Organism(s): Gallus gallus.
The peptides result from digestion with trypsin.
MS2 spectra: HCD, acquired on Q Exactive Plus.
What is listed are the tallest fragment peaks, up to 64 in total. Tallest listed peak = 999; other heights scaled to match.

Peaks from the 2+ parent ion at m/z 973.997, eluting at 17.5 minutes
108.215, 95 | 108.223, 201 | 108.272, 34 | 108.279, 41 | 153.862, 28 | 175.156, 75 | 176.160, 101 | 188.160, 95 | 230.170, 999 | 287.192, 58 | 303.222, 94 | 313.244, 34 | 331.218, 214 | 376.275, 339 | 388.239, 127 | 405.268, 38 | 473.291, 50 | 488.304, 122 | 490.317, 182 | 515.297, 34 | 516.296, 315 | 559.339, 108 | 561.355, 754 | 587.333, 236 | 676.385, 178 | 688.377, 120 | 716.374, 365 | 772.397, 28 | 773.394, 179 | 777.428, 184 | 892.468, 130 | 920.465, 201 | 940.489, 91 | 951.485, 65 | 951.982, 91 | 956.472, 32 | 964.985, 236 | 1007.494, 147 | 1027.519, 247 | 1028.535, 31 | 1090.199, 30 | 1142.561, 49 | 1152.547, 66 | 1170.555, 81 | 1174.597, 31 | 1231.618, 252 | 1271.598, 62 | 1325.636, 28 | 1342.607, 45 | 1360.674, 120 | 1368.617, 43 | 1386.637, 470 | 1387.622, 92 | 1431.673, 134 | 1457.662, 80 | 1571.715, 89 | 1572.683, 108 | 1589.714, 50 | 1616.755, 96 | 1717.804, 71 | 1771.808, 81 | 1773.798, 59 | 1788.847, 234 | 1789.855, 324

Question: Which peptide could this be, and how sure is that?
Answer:
1. [TMT6plex]-TGQAEGFSYTDANK[TMT6plex] (almost certain, 99%)

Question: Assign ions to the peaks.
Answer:
230.170 → tag ion
561.355 → y3
1386.637 → b11
716.374 → b5
376.275 → y1
516.296 → b3
1231.618 → y9
1027.519 → y7
587.333 → b4
964.985 → parent-H2O 2+
331.218 → b1
920.465 → b7
777.428 → y5
490.317 → y2
773.394 → b6
676.385 → y4
1007.494 → b8
1431.673 → y11
892.468 → a7
388.239 → b2
488.304 → a3
688.377 → a5
1360.674 → y10
559.339 → a4
1616.755 → y13
303.222 → a1
940.489 → y6
1571.715 → b13
1170.555 → b9
1457.662 → b12
1152.547 → b9-H2O
1271.598 → b10
473.291 → y2-NH3
1142.561 → a9
1368.617 → b11-H2O
1174.597 → y8

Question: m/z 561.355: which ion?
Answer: The ion y3 gives the peak at m/z 561.355; it corresponds to the last 3 residues (ANK), charge 1+.

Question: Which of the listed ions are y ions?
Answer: y1, y2, y3, y4, y5, y6, y7, y8, y9, y10, y11 and y13.

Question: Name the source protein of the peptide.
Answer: Cytochrome c (CYC, P67881), residues 41 to 54; number of other genes with the same peptide: 1.

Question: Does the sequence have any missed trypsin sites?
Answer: None.